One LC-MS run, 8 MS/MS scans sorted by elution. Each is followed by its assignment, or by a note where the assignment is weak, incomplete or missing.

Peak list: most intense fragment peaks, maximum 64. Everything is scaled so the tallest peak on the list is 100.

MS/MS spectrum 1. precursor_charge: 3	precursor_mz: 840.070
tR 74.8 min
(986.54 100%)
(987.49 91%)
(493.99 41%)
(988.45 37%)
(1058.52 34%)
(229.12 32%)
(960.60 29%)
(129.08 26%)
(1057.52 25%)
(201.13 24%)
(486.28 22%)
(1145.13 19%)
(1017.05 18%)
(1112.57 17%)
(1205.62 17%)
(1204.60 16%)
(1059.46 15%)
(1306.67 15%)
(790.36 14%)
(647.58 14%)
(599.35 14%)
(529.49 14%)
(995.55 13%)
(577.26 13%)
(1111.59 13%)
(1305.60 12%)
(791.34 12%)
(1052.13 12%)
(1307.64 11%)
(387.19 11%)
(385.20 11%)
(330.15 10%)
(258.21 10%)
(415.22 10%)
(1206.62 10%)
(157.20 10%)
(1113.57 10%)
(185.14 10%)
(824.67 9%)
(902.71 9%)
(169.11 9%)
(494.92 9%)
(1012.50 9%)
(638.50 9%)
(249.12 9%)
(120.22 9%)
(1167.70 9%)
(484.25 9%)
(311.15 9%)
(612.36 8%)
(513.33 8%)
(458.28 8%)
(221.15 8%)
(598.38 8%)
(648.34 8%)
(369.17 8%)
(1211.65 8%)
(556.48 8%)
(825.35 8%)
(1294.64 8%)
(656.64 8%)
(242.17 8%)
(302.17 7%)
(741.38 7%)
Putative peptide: LADDALN[+0.9840]GVTGLVEYHEHFNRF (0.50); something else (0.50)
Observed mass: 2517.188 Da
Assignments: {"imm. F": 120.22, "a2": 157.20, "b2": 185.14, "a4": 387.19, "b4": 415.22, "a5": 458.28, "b5": 486.28, "y7²⁺": 493.99, "b6": 599.35, "y13²⁺": 825.35, "y16²⁺": 960.60, "y7": 986.54, "y17²⁺": 1017.05, "y20²⁺": 1167.70}

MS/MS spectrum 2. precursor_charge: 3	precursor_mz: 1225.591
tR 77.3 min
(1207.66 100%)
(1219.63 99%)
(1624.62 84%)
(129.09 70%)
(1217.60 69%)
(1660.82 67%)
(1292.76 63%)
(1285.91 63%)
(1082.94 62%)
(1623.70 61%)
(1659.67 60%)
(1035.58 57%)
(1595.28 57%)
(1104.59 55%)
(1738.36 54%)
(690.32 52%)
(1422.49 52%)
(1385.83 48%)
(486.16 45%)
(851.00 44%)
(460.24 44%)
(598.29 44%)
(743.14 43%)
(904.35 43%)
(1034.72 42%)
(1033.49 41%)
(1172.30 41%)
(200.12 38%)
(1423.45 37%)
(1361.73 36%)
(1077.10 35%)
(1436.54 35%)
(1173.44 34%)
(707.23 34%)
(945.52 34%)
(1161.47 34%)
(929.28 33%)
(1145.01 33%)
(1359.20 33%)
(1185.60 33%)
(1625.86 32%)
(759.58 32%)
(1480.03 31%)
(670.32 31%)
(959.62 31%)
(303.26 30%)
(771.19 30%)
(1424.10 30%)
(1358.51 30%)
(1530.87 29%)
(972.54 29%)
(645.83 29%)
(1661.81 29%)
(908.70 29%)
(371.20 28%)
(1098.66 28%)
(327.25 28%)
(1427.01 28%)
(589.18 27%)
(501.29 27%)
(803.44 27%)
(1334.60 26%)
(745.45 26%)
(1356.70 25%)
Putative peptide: AKGGGDETFVQGRYEGFGPN[+0.9840]GSMIIAETLTSNVNR at M+1 (0.80); AKGGGDETFVQ[+0.9840]GRYEGFGPNGSMIIAETLTSNVNR at M+1 (0.10)
Observed mass: 3673.751 Da (M+1 peak)
Assignments, assuming the first: {"b3²⁺": 129.09, "b2": 200.12, "b5": 371.20, "b6": 486.16, "y5": 589.18, "y6": 690.32, "y7": 803.44, "y8": 904.35, "b18²⁺": 929.28, "y9": 1033.49, "y10 or y21²⁺": 1104.59, "b23²⁺": 1172.30, "y11": 1217.60, "b25²⁺": 1285.91, "y24²⁺": 1292.76, "y25²⁺": 1356.70, "b27²⁺": 1385.83, "b28-H2O²⁺": 1427.01, "b28²⁺": 1436.54, "y27²⁺": 1480.03}

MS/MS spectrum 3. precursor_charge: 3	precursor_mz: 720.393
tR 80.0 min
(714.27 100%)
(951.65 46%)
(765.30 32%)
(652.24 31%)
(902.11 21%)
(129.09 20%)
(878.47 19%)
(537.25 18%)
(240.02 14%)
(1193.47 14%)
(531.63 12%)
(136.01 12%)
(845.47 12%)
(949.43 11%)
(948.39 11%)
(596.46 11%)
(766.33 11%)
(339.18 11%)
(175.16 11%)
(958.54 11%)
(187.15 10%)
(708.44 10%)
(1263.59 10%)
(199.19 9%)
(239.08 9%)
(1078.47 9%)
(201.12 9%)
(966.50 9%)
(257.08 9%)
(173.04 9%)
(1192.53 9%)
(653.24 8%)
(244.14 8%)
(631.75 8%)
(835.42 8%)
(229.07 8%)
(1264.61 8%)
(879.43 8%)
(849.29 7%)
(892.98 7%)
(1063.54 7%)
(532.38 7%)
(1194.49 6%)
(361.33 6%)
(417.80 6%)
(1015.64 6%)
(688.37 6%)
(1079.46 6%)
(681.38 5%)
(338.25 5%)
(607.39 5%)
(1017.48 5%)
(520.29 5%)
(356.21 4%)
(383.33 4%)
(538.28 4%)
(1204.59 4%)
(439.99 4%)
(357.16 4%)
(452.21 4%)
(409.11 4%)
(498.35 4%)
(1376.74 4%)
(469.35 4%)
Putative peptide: QQVLNRLIDEALLDQYAR at M+1 (0.99)
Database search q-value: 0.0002; Observed mass: 2158.157 Da (M+1 peak)
Assignments: {"b2²⁺": 129.09, "imm. Y": 136.01, "y1": 175.16, "b2-H2O": 239.08, "b2-NH3": 240.02, "b2": 257.08, "b3-NH3": 339.18, "b3": 356.21, "y6²⁺": 383.33, "y3": 409.11, "b4-NH3": 452.21, "b4": 469.35, "y4": 537.25, "y4 M+1": 538.28, "b10-H2O²⁺": 596.46, "b11-H2O²⁺": 631.75, "y5": 652.24, "y5 M+1": 653.24, "b12-H2O²⁺": 688.37, "p-H2O³⁺": 714.27, "y6": 765.30, "y6 M+1": 766.33, "b7-NH3": 835.42, "y14²⁺": 845.47, "y7": 878.47, "y7 M+1": 879.43, "y15-H2O²⁺": 892.98, "y15²⁺": 902.11, "y8": 949.43, "y16²⁺": 951.65, "y17²⁺": 1015.64, "b9-NH3": 1063.54, "y9": 1078.47, "y9 M+1": 1079.46, "b10-NH3": 1192.53, "y10": 1193.47, "y10 M+1": 1194.49, "b11-NH3": 1263.59, "b11-NH3 M+1": 1264.61, "b12-NH3": 1376.74}

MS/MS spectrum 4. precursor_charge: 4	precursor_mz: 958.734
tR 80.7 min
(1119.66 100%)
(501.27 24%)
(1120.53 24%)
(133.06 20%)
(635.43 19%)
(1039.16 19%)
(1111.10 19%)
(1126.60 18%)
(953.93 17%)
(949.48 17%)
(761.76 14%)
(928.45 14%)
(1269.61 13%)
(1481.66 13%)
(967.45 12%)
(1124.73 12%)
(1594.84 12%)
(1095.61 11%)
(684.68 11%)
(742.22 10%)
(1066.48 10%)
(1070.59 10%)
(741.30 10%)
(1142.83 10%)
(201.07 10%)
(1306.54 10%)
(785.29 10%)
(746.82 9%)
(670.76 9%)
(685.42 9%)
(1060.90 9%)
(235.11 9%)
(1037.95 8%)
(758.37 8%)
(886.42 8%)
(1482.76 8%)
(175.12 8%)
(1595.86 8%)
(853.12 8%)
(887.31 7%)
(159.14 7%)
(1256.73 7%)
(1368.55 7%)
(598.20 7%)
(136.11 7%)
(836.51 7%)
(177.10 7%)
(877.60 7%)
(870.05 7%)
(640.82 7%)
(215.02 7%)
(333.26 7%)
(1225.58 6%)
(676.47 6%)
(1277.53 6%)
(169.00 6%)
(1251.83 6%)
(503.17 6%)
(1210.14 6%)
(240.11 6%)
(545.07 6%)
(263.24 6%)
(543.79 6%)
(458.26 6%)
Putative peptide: AEELAEERILDVLIPPAKN[+0.9840]NWGQTEQQQEPSAAR (0.25); AEELAEERILDVLIPPAKNN[+0.9840]WGQTEQQQEPSAAR (0.25); AEELAEERILDVLIPPAKNNWGQ[+0.9840]TEQQQEPSAAR (0.10); AEELAEERILDVLIPPAKNNWGQTEQ[+0.9840]QQEPSAAR (0.10); something else (0.30)
Observed mass: 3830.907 Da
Assignments, assuming the first: {"y1": 175.12, "b2": 201.07, "y5": 501.27, "b11²⁺": 635.43, "y7-NH3 or b13²⁺": 741.30, "y20³⁺": 746.82, "y7": 758.37, "y8": 886.42, "b8": 928.45, "y20²⁺": 1119.66, "a10": 1126.60, "b11": 1269.61, "b12": 1368.55, "b13": 1481.66, "b13 M+1": 1482.76, "b14": 1594.84, "b14 M+1": 1595.86}

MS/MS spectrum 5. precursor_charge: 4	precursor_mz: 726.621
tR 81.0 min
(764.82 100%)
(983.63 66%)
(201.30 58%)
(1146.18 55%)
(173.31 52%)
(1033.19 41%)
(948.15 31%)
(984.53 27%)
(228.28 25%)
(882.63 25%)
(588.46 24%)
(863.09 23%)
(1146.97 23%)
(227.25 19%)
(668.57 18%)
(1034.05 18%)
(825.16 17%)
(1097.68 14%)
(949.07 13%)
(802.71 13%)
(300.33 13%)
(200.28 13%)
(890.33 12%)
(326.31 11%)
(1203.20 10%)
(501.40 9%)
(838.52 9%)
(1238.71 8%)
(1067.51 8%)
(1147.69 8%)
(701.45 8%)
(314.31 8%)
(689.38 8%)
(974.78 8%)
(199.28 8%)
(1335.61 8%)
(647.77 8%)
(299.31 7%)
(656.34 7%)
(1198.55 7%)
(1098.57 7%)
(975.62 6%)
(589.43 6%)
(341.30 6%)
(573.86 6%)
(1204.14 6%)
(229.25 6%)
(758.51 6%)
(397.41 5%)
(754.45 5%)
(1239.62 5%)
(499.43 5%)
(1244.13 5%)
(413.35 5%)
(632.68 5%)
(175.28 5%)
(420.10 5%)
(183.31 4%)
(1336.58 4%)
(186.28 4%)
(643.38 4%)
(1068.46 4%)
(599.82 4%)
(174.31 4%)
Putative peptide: none found
Observed mass: 2902.455 Da

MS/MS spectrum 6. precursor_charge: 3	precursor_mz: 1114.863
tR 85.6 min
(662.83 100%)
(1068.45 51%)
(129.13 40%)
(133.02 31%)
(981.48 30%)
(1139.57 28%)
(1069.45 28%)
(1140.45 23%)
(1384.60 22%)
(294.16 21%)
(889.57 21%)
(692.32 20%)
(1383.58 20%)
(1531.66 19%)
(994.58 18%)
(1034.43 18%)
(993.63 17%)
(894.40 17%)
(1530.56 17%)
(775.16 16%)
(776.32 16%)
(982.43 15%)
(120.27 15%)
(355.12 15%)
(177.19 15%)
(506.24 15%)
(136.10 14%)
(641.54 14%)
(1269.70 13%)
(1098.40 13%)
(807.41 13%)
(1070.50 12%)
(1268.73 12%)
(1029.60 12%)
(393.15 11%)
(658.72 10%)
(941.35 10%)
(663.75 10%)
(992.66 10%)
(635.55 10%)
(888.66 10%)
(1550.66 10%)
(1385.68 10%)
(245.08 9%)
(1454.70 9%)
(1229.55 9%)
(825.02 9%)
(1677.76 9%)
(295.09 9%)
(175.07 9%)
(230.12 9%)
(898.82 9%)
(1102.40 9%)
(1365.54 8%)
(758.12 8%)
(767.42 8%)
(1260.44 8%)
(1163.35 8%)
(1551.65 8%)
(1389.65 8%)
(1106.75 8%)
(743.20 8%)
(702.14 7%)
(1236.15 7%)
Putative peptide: LTKPEQLTGFNSEGYFFDEASSSN[+0.9840]GELVFK (0.98)
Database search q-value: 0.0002; Observed mass: 3341.567 Da
Assignments: {"y1-H2O": 129.13, "imm. Y": 136.10, "y2": 294.16, "y3": 393.15, "y4": 506.24, "b12²⁺": 658.72, "y6": 692.32, "y7": 807.41, "y8": 894.40, "y9": 981.48, "y9 M+1": 982.43, "y10": 1068.45, "y10 M+1": 1069.45, "b19²⁺": 1102.40, "y11": 1139.57, "y11 M+1": 1140.45, "b11": 1229.55, "b23²⁺": 1268.73, "y13-H2O": 1365.54, "y13": 1383.58, "y13 M+1": 1384.60, "y14": 1530.56, "y14 M+1": 1531.66, "y15": 1677.76}

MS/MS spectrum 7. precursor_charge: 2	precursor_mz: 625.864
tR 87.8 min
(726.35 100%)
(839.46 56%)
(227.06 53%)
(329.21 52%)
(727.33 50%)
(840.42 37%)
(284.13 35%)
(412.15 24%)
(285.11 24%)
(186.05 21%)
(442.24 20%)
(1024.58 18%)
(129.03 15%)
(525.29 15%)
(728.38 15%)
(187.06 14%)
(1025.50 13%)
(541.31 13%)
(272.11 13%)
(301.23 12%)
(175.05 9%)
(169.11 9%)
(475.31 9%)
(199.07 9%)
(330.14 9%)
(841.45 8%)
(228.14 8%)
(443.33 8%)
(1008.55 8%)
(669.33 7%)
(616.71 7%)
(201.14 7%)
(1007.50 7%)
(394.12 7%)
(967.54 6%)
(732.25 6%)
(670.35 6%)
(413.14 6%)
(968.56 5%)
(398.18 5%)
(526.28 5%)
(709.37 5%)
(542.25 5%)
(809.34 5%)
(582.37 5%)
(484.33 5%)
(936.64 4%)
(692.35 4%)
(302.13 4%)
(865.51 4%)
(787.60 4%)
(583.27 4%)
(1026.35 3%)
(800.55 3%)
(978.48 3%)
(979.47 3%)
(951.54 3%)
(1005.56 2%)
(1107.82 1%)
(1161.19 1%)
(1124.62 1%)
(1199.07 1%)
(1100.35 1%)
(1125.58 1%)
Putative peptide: [+27.9949]-VVGQLGQVLGPR (0.85); something else (0.15)
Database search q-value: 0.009; Observed mass: 1249.713 Da
Assignments: {"y1": 175.05, "a2": 199.07, "b2": 227.06, "y2": 272.11, "b3": 284.13, "y3": 329.21, "b4-H2O": 394.12, "b4": 412.15, "b4 M+1": 413.14, "y4": 442.24, "y4 M+1": 443.33, "y9²⁺": 484.33, "b5": 525.29, "b5 M+1": 526.28, "y5": 541.31, "y5 M+1": 542.25, "b6": 582.37, "y6": 669.33, "b7-H2O": 692.35, "y7-NH3": 709.37, "y7": 726.35, "y7 M+1": 727.33, "b8": 809.34, "y8": 839.46, "y8 M+1": 840.42, "a10": 951.54, "y9": 967.54, "b10": 979.47, "y10-NH3": 1007.50, "y10": 1024.58, "y10 M+1": 1025.50}

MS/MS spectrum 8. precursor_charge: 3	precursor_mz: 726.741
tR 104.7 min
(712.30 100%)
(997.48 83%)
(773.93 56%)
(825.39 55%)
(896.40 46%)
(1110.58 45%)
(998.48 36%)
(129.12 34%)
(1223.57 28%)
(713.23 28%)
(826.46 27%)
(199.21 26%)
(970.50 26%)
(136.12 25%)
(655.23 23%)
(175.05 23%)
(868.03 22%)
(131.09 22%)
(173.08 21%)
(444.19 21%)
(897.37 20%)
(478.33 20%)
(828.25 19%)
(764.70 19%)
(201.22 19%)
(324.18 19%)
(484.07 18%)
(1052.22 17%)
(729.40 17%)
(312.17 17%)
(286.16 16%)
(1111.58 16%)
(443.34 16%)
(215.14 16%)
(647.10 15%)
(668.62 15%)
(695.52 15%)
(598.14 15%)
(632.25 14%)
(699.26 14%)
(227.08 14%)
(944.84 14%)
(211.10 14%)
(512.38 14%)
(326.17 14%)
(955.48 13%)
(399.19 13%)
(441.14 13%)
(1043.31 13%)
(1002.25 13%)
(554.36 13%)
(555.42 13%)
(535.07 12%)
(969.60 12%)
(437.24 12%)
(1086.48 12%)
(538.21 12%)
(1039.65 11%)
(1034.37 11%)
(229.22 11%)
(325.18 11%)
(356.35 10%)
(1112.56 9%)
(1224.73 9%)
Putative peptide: SANK[+43.0058]GMPILLLTALGTIEHR (0.55); [+43.0058]-SANKGMPILLLTALGTIEHR (0.25); something else (0.20)
Observed mass: 2177.201 Da
Assignments, assuming the first: {"a2": 131.09, "y1": 175.05, "y2": 312.17, "y3": 441.14, "b4": 444.19, "b9²⁺": 478.33, "y13³⁺ or b5-NH3": 484.07, "b10²⁺": 535.07, "b6": 632.25, "y5": 655.23, "y6": 712.30, "y6 M+1": 713.23, "b7": 729.40, "y14²⁺": 773.93, "y7": 825.39, "y7 M+1": 826.46, "y16²⁺": 868.03, "y8": 896.40, "y8 M+1": 897.37, "b9": 955.48, "y9": 997.48, "y9 M+1": 998.48, "y10": 1110.58, "y10 M+1": 1111.58, "y11": 1223.57, "y11 M+1": 1224.73}

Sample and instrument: Protease: trypsin. Tandem mass spectra were obtained on Orbitrap Fusion by means of HCD fragmentation. Fragments were measured at unit resolution, so match them within 0.5 m/z.